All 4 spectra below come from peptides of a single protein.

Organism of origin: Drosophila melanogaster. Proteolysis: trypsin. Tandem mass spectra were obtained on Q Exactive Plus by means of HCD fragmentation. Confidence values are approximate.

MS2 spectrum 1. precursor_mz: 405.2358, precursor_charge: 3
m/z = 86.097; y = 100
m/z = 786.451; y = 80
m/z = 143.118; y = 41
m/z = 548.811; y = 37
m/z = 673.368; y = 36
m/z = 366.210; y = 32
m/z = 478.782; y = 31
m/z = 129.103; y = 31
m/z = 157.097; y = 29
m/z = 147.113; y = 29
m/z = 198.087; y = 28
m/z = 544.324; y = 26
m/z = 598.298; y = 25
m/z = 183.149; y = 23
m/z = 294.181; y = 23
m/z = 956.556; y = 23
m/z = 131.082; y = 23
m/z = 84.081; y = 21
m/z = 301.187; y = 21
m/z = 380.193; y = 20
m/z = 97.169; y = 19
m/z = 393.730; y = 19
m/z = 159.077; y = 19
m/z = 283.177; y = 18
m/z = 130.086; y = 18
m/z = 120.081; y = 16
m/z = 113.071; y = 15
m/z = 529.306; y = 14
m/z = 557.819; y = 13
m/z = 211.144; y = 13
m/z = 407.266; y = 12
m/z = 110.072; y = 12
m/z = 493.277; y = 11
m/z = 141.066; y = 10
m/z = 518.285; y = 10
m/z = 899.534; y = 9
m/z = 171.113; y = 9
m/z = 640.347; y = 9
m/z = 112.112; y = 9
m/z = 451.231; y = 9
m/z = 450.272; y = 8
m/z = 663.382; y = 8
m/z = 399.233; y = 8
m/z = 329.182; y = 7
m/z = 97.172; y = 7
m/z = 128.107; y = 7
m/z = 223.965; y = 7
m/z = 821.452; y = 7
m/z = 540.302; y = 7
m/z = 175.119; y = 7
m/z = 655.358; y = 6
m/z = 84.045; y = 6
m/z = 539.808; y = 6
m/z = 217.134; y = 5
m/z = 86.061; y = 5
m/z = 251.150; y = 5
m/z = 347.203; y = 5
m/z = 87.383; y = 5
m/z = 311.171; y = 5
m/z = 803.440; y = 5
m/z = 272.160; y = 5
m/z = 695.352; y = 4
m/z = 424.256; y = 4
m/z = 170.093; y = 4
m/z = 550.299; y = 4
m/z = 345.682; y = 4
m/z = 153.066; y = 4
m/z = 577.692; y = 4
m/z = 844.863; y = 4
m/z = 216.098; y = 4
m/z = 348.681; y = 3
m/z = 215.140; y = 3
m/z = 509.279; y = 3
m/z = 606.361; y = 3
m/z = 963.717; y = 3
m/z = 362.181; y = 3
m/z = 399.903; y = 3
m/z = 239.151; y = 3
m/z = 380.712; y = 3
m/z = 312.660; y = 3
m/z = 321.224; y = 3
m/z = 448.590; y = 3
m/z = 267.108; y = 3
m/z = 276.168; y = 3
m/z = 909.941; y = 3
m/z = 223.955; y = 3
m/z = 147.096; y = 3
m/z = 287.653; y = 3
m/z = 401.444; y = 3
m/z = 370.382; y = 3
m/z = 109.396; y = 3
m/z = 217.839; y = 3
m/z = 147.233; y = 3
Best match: VGTGILEHLFK
P(correct): 0.99
Ions assigned:
y1 +K	147.113
y2 +F	294.181
y3 +L	407.266
y4 +H	544.324
y5 +E	673.368
y6 +L	786.451
y6^2	393.730
y7 +I	899.534
y7^2	450.272
y8 +G	956.556
y8^2	478.782
y9^2 +T	529.306
y10^2 +G	557.819
b2 +VG	157.097
y1-NH3	130.086
y5-H2O	655.358
y10-H2O^2	548.811
a2	129.103
precursor-H2O^3	399.233
int(GT-CO)	131.082
int(GT-H2O)	141.066
int(GI-CO)	143.118
int(GT)	159.077
int(GI)	171.113
int(GTG-H2O)	198.087
int(GTG)	216.098
int(HL)	251.150
int(EH)	267.108
int(TGI)	272.160
int(GTGI)	329.182
int(LEH-H2O)	362.181
int(LEH)	380.193
int(ILEH)	493.277
Imm-E-H2O	84.045
Imm-K-NH3	84.081
Imm-L/I	86.097
Imm-H	110.072
Imm-F	120.081

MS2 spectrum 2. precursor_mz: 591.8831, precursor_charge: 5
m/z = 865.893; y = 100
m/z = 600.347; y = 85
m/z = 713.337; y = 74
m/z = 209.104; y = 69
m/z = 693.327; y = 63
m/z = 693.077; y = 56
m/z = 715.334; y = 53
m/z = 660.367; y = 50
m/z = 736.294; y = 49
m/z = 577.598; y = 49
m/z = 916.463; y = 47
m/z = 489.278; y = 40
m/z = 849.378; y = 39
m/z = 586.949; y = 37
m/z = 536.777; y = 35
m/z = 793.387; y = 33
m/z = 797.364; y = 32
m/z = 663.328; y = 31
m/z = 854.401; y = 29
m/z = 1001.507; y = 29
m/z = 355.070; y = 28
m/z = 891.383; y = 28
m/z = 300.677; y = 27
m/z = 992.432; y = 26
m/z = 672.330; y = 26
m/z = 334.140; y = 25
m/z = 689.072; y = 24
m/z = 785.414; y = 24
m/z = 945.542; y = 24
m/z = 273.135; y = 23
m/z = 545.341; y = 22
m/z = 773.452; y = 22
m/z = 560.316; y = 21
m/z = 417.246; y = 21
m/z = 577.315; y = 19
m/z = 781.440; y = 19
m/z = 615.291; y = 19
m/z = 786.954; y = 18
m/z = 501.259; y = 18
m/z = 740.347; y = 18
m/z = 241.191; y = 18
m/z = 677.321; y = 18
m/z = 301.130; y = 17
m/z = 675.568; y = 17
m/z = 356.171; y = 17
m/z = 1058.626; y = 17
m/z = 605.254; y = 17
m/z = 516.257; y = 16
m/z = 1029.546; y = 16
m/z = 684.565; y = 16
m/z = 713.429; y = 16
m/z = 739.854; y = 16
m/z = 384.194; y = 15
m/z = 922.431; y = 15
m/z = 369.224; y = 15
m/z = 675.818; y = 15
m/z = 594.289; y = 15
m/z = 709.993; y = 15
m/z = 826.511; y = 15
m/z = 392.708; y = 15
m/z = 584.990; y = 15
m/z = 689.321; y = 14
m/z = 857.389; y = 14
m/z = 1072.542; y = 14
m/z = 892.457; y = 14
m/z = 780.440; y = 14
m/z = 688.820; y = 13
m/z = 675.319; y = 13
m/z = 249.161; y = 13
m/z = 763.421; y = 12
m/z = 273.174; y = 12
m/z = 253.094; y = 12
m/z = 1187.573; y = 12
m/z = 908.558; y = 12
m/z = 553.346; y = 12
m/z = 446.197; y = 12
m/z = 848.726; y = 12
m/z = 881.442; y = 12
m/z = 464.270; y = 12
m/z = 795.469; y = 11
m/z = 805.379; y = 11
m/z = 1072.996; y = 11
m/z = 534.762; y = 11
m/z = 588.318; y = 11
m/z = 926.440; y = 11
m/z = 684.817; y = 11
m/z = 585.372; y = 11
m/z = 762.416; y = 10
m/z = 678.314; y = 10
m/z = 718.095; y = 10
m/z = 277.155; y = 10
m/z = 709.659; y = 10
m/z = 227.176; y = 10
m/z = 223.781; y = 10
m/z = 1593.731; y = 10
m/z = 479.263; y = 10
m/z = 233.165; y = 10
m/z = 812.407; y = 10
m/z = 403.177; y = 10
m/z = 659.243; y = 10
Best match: SVAHFNGVNWIHDYQDAC(+125.05)IDKLER
P(correct): 0.99
Ions assigned:
y3 +LER	417.246
y4 +K	545.341
y4^2	273.174
y5 +D	660.367
y6 +I	773.452
y7 +C(+125.05)	1001.507
y7^2	501.259
y8 +A	1072.542
y8^2	536.777
y9 +D	1187.573
y9^2	594.289
y11^2 +YQ	739.854
y12 +D	1593.731
y12^2	797.364
y13^2 +H	865.893
y13^3	577.598
y14^2 +I	922.431
y14^3	615.291
y15^3 +W	677.321
y16^3 +N	715.334
y19^3 +NGV	805.379
y20^3 +F	854.401
b7	713.337
b8 +V	812.407
b9 +N	926.440
y13-NH3^2	857.389
int(AHF)	356.171

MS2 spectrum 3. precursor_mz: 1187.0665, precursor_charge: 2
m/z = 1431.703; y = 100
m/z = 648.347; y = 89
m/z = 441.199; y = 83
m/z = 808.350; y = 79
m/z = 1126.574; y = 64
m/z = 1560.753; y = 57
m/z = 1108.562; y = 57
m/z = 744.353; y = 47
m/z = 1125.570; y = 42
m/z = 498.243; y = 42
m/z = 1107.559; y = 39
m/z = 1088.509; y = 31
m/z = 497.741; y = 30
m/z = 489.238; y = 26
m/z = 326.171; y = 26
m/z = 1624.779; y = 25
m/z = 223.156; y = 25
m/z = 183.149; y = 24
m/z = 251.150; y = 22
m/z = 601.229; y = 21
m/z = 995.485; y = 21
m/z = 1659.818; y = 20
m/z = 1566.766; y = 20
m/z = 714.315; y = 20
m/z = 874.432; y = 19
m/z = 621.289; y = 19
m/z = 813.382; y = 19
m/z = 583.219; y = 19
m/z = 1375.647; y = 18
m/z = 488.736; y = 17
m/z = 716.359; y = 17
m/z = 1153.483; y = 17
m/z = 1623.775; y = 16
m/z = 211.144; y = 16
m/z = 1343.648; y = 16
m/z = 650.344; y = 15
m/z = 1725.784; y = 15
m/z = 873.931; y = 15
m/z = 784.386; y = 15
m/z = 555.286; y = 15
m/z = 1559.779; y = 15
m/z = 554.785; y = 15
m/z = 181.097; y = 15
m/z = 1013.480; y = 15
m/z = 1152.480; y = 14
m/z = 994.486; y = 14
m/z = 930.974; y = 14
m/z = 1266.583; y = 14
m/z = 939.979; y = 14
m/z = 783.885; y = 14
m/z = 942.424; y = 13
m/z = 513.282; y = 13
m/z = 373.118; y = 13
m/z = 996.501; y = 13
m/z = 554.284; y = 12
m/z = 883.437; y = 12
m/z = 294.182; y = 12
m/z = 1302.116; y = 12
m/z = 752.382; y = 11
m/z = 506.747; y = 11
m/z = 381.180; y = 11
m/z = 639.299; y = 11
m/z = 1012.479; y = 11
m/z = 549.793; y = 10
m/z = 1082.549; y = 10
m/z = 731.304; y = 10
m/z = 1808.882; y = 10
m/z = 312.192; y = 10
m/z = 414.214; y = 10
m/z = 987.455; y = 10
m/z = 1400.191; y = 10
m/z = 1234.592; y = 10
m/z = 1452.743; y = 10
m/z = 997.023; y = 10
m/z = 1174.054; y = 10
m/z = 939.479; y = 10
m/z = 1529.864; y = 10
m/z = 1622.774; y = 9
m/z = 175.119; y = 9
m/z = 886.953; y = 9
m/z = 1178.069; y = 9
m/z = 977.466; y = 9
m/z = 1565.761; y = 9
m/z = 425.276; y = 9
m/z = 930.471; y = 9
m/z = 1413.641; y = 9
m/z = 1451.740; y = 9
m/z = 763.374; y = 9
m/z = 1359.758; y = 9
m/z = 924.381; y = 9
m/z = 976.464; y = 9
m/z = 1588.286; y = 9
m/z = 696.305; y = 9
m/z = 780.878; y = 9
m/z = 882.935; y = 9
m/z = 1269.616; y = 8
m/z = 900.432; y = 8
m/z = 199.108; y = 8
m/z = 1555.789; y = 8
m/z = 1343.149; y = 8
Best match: SGC(+125.05)LDLVEPFVTSHDPSAFAR
P(correct): 0.99
Ions assigned:
y1 +R	175.119
y6	648.347
y7 +D	763.374
y8 +H	900.432
y10 +TS	1088.509
y13 +PFV	1431.703
y13^2	716.359
y14 +E	1560.753
y14^2	780.878
y15 +V	1659.818
y16^2 +L	886.953
b3 +SGC(+125.05)	373.118
b5 +LD	601.229
b6 +L	714.315
b7 +V	813.382
b8 +E	942.424
b15	1725.784
b5-H2O	583.219
b6-H2O	696.305
precursor-H2O^2	1178.069
int(VEP)	326.171

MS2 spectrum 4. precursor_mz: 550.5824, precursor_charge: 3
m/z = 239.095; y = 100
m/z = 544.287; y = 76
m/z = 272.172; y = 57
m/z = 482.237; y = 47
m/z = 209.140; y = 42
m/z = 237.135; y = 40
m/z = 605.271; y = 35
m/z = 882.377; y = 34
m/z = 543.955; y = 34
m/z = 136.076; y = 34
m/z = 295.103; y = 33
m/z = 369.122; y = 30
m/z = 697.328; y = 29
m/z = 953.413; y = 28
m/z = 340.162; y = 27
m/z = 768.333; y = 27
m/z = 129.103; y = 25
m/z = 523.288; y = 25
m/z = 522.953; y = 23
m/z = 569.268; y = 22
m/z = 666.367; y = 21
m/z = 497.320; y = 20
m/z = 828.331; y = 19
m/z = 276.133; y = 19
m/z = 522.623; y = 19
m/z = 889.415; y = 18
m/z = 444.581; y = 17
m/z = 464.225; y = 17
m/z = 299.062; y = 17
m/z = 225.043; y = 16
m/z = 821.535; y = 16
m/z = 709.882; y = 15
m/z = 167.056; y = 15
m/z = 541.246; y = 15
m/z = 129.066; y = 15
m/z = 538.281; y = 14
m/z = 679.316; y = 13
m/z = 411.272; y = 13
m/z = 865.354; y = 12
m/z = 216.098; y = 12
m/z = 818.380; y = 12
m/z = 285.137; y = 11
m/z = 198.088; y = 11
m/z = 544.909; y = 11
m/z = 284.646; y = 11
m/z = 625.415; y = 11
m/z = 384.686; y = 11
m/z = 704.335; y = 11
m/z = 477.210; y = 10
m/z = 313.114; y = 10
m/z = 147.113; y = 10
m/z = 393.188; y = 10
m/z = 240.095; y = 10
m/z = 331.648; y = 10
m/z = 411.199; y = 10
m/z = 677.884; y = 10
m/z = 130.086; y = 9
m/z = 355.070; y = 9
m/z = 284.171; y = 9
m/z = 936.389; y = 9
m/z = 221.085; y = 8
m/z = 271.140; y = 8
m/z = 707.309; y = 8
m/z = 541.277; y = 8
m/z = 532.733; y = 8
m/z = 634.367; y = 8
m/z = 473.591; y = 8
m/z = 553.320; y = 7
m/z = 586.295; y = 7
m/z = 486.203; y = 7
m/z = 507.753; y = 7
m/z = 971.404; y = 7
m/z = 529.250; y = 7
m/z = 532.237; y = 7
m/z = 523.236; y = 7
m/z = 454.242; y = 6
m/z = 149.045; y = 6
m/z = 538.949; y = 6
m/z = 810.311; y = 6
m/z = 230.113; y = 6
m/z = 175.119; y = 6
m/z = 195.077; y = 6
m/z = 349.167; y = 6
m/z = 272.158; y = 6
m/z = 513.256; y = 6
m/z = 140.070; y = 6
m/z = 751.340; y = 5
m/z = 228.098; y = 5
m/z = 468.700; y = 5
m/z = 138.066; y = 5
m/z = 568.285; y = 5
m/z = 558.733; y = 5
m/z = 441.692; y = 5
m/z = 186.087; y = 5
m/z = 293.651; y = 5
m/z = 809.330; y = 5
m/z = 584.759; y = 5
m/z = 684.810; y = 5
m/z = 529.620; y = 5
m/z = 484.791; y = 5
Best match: HVSSASQANYSM(+15.99)SHK
P(correct): 0.99
Ions assigned:
y1 +K	147.113
y2 +H	284.171
y5 +SM(+15.99)S	605.271
y6 +Y	768.333
y7 +N	882.377
y7^2	441.692
y8 +A	953.413
y8^2	477.210
y9^2 +Q	541.246
y10^2 +S	584.759
y13^2 +SSA	707.309
b2 +HV	237.135
b4 +SS	411.199
b5 +A	482.237
b6 +S	569.268
b6^2	285.137
b7 +Q	697.328
b7^2	349.167
b8^2 +A	384.686
b10^2 +NY	523.236
y1-H2O	129.103
y1-NH3	130.086
y6-CH4SO	704.335
y7-CH4SO	818.380
y7-NH3	865.354
y8-CH4SO	889.415
y8-NH3	936.389
y8-NH3^2	468.700
y9-H2O^2	532.237
y9-NH3^2	532.733
b4-H2O	393.188
b5-H2O	464.225
b6-H2O^2	276.133
b7-H2O	679.316
b7-H2O^2	340.162
b8-NH3	751.340
a2	209.140
a5	454.242
precursor-CH4SO^3	529.250
precursor-NH3^3	544.909
Imm-Y	136.076

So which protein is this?
NAD(+) hydrolase sarm1 (Sarm, Q6IDD9).

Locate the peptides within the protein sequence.
HVSSASQANYSMSHK (273-287), VGTGILEHLFK (466-476), SGCLDLVEPFVTSHDPSAFAR (572-592), SVAHFNGVNWIHDYQDACIDKLER (952-975).

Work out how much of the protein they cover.
Coverage = 71/1360 residues = 5%.